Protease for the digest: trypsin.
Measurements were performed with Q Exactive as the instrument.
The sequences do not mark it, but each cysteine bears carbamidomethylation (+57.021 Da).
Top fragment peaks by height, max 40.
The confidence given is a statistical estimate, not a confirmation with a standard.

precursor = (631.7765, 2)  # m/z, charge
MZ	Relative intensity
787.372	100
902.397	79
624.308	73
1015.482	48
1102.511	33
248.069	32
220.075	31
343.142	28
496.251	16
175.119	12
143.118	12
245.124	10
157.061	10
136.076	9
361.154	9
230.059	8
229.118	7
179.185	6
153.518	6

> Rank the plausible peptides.
CSLDYGAAYSR (prob. 99%)

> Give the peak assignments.
175.12: y1 | 496.25: y4 | 624.31: y6 | 787.37: y7 | 902.40: y8 | 1015.48: y9 | 1102.51: y10 | 248.07: b2 | 361.15: b3 | 245.12: y2-NH3 | 230.06: b2-H2O | 343.14: b3-H2O | 220.08: a2 | 229.12: internal-LD | 136.08: Imm-Y

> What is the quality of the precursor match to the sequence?
The error is -1.0 ppm, given a calculated m/z of 631.7771.